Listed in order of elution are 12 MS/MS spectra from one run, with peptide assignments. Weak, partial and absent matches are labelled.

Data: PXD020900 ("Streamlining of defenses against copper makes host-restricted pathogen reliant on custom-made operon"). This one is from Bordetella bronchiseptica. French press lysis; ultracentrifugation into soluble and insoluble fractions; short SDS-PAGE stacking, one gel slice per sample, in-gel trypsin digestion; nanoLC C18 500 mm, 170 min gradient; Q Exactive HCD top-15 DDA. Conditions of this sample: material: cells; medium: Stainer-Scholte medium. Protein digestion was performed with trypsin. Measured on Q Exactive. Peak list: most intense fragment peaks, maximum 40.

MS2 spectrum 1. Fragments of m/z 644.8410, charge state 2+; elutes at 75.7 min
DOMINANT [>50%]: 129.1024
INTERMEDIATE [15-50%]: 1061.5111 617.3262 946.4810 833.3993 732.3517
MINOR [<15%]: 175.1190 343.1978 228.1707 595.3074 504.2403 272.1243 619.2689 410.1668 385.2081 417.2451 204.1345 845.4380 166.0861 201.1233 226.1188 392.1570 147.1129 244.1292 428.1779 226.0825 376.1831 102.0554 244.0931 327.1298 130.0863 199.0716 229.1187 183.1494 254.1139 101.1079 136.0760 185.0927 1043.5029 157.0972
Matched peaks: immonium K = 101.1079, immonium E = 102.0554, y1 = 175.1190, DL-CO internal = 201.1233, b2 = 228.1707, DL internal = 229.1187, KD internal = 244.1292, b3 = 343.1978, y3 = 417.2451, y10++ = 595.3074, y5 = 617.3262, y6 = 732.3517, y7 = 833.3993, y8 = 946.4810, y9-H2O = 1043.5029, y9 = 1061.5111
Plausible peptides:
#1 VKDLTDAELER (confidence 99%)
Calculated monoisotopic mass: 1287.6670 Da
Cleavages seen: 8 of 10
Another precursor seems to contribute: ENTTIIDGAGDGK [z=2] - y1 = 147.1129, y2 = 204.1345, b2 = 244.0931, y4 = 376.1831, y6 = 504.2403, y7 = 619.2689, y9 = 845.4380

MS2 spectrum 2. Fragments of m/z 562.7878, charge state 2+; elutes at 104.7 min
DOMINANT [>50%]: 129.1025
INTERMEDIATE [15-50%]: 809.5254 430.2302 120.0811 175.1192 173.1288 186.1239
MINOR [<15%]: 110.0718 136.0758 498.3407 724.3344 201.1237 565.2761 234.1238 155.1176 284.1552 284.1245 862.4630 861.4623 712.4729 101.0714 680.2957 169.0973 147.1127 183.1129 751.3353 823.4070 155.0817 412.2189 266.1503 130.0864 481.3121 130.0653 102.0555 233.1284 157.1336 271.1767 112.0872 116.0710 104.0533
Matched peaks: immonium E = 102.0555, immonium M = 104.0533, y1-H2O = 129.1025, y1-NH3 = 130.0864, immonium Y = 136.0758, y1 = 147.1127, a2 = 173.1288, b2-H2O = 183.1129, b2 = 201.1237, PGE internal = 284.1245, y4-H2O = 412.2189, y4 = 430.2302, y6 = 724.3344, y7 = 823.4070
Plausible peptides:
#1 LSTVYMPGEK (confidence 99%)
Calculated monoisotopic mass: 1123.5583 Da
Cleavages seen: 5 of 9

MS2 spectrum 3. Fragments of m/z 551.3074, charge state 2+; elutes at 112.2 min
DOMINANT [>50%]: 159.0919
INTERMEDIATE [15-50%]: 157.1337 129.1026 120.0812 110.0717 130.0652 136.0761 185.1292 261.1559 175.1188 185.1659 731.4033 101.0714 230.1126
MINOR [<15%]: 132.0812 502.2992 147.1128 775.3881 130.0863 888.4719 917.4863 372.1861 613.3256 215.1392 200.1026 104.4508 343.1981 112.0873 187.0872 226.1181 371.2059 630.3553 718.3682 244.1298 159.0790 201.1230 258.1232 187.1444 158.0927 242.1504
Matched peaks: immonium Q = 101.0714, y1-H2O = 129.1026, y1-NH3 = 130.0863, y1 = 147.1128, a2 = 157.1337, immonium W = 159.0919, b2 = 185.1292, TQ internal = 230.1126, QL internal = 242.1504, y2-NH3 = 244.1298, AW internal = 258.1232, y2 = 261.1559, TQL internal = 343.1981, b3 = 371.2059, y3-NH3 = 372.1861, y4 = 502.2992, y5-NH3 = 613.3256, y5 = 630.3553, y6 = 731.4033, y7 = 917.4863
Plausible peptides:
#1 LAWTQLQNK (confidence 99%)
Calculated monoisotopic mass: 1100.5978 Da
Cleavages seen: 6 of 8

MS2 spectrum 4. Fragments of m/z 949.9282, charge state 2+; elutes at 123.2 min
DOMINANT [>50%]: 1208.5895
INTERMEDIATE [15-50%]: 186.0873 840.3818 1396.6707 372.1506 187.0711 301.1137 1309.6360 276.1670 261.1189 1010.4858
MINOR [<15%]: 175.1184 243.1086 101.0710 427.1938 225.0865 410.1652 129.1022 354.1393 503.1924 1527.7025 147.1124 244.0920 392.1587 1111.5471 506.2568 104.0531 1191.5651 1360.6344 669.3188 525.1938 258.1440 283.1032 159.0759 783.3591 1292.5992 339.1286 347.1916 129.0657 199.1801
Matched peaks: immonium Q = 101.0710, immonium M = 104.0531, a2 = 159.0759, y1 = 175.1184, GQ internal = 186.0873, b2 = 187.0711, b3 = 244.0920, y2 = 276.1670, DGQ internal = 301.1137, b4-H2O = 354.1393, b4 = 372.1506, b5 = 503.1924, y4 = 506.2568, y5 = 669.3188, y6 = 783.3591, y7 = 840.3818, y9 = 1010.4858, y10 = 1111.5471, y11-NH3 = 1191.5651, y11 = 1208.5895, y12-NH3 = 1292.5992, y12 = 1309.6360, y13 = 1396.6707, y14 = 1527.7025
Plausible peptides:
#1 ADGQMSTPTGIGNYTETR (confidence 99%)
Calculated monoisotopic mass: 1897.8476 Da
Cleavages seen: 14 of 17

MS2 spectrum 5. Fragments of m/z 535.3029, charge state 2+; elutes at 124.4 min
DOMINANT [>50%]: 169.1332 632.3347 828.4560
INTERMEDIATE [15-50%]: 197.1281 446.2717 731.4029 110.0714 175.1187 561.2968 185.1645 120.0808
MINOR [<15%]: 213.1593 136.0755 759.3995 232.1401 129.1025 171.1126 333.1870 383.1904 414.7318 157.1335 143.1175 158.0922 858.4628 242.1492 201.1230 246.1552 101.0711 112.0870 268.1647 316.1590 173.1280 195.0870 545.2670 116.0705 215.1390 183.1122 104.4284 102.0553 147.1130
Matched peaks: a2 = 101.0711, immonium R-NH3 = 112.0870, GL-CO internal = 143.1175, y1-NH3 = 158.0922, PV-CO internal = 169.1332, GL internal = 171.1126, IS-CO internal = 173.1280, y1 = 175.1187, IS-H2O internal = 183.1122, PV internal = 197.1281, IS internal = 201.1230, b3 = 242.1492, y2 = 246.1552, GLP internal = 268.1647, y3-NH3 = 316.1590, y3 = 333.1870, PVAD internal = 383.1904, y8++ = 414.7318, y4 = 446.2717, y5 = 561.2968, y6 = 632.3347, y7 = 731.4029, y8 = 828.4560
Plausible peptides:
#1 AGLPVADISAR (confidence 99%)
Calculated monoisotopic mass: 1068.5928 Da
Cleavages seen: 8 of 10

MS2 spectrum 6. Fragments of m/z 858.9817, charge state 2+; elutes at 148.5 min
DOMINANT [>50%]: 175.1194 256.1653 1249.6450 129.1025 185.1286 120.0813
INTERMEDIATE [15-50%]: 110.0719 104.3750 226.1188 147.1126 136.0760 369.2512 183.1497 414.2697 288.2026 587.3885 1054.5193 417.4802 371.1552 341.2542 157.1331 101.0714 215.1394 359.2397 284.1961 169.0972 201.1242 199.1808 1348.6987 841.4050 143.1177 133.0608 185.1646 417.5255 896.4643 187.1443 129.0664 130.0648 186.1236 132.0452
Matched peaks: immonium Q = 101.0714, immonium H = 110.0719, a2 = 157.1331, y1 = 175.1194, b2 = 185.1286, b3 = 256.1653, AIV internal = 284.1961, a4 = 341.2542, b4 = 369.2512, y7 = 896.4643, y10 = 1249.6450, y11 = 1348.6987
Plausible peptides:
#1 AIAIVPQQHAWVVER (confidence 90%)
Calculated monoisotopic mass: 1715.9471 Da
Cleavages seen: 6 of 14

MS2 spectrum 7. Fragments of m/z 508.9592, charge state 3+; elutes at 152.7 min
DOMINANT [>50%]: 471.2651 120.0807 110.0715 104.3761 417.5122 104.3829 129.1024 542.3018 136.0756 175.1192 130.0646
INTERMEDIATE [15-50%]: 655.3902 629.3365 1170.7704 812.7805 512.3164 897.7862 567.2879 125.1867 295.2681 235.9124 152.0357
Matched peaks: b2-H2O++ = 120.0807, y1 = 175.1192, y4 = 471.2651, y5 = 542.3018, b5 = 629.3365, y6 = 655.3902
Plausible peptides:
#1 KQWSVLGALAPQAR (confidence 90%)
Calculated monoisotopic mass: 1523.8572 Da
Cleavages seen: 5 of 13

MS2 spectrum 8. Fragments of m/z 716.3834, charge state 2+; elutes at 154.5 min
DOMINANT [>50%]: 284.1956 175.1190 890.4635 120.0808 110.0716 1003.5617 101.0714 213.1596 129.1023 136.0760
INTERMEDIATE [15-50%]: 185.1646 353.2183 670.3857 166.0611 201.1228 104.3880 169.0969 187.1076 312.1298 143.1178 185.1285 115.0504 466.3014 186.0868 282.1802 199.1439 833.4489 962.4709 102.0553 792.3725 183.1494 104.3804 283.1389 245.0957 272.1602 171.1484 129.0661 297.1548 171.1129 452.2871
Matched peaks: immonium Q = 101.0714, b2 = 115.0504, immonium Y = 136.0760, y1 = 175.1190, PAL internal = 282.1802, ALV internal = 284.1956, b4-H2O = 312.1298, y6 = 670.3857, y7 = 833.4489, y8 = 890.4635, y9 = 1003.5617
Plausible peptides:
#1 GGQSVIGYPALVDR (confidence 90%)
Calculated monoisotopic mass: 1430.7518 Da
Cleavages seen: 6 of 13

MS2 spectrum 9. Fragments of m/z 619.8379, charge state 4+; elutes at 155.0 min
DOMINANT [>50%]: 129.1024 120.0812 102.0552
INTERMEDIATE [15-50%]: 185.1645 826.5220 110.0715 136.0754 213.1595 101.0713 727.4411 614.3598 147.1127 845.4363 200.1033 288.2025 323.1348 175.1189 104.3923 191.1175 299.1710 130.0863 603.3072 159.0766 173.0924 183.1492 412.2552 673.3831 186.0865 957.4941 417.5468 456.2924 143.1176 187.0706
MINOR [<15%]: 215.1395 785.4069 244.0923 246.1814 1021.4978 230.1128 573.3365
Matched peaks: immonium Q = 101.0713, immonium E = 102.0552, y1-H2O = 129.1024, y1-NH3 = 130.0863, immonium Y = 136.0754, y1 = 147.1127, y2 = 246.1814, y6 = 673.3831, y8 = 845.4363
Plausible peptides:
#1 KLYADKLTTQGVLAEGDADQLVK (confidence 60%)
Another precursor seems to contribute: IVAQVLGTPALR [z=2] - y1 = 175.1189, b2 = 213.1595, y2 = 288.2025, b4 = 412.2552, y4 = 456.2924, y6 = 614.3598, y7 = 727.4411

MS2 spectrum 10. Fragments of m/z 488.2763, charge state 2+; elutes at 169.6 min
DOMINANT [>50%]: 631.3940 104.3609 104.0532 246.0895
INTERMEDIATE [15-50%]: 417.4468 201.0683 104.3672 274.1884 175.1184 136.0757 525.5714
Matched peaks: immonium M = 104.0532, y1 = 175.1184, b2 = 246.0895, y5 = 631.3940
Plausible peptides:
#1 MNVPFVLR (confidence 90%)
Calculated monoisotopic mass: 974.5372 Da
Cleavages seen: 3 of 7

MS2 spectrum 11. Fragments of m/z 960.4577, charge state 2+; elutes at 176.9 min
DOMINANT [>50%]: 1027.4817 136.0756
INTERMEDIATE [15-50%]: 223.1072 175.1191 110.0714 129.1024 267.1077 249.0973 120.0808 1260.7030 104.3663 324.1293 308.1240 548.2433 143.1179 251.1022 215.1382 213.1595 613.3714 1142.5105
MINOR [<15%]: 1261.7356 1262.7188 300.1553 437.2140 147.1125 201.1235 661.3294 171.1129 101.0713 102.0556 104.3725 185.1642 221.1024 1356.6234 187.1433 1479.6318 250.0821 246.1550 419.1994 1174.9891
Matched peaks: a1 = 102.0556, immonium H = 110.0714, immonium F = 120.0808, immonium Y = 136.0756, GL-CO internal = 143.1179, GL internal = 171.1129, y1 = 175.1191, LV-CO internal = 185.1642, LV internal = 213.1595, y2 = 246.1550, b2-H2O = 249.0973, b2 = 267.1077, GLE internal = 300.1553, b3 = 324.1293, b4-H2O = 419.1994, b4 = 437.2140, b5-H2O = 548.2433, b6-H2O = 661.3294, y9 = 1027.4817, y10 = 1142.5105
Plausible peptides:
#1 EHGLELVDPGYFSTEAR (confidence 90%)
Calculated monoisotopic mass: 1918.9061 Da
Cleavages seen: 7 of 16

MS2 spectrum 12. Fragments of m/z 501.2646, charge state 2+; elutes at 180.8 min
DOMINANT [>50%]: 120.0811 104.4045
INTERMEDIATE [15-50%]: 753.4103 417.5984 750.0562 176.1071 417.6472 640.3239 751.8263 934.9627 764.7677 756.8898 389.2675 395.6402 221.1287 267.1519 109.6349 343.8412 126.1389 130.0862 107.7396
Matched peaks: immonium F = 120.0811, a2 = 221.1287, y5 = 640.3239, y6 = 753.4103
Plausible peptides:
#1 FTLFFGNR (confidence 90%)
Calculated monoisotopic mass: 1000.5131 Da
Cleavages seen: 2 of 7